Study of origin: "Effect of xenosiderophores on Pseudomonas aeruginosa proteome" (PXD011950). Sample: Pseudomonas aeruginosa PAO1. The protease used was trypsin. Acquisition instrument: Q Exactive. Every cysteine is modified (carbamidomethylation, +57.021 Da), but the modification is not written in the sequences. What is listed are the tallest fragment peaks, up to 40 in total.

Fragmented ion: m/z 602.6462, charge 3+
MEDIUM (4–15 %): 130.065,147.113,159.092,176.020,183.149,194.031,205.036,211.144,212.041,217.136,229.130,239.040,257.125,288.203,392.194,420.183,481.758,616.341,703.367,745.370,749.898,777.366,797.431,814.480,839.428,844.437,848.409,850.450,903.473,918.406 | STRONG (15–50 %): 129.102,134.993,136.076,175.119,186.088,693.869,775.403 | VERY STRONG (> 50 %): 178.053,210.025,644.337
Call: AGGAYVPLDIEYPRER
P(correct): 90%
Calculated mass: 1804.9108 Da; Mass error: +3.3 ppm; Explained intensity: 49%; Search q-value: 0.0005; Measured neutral mass: 1804.917 Da; Residues whose order the peaks leave open: A1-G2, P7-D9, I10-E15
Peaks accounted for: Imm-Y (136.08) | y1 (175.12) | PL-CO internal (183.15) | b3 (186.09) | PL internal (211.14) | a4 (229.13) | b4 (257.13) | a5 (392.19) | b5 (420.18) | y7++ (481.76) | y10++ (644.34) | y11++ (693.87) | y12++ (775.40) | y14++ (839.43) | b9 (844.44)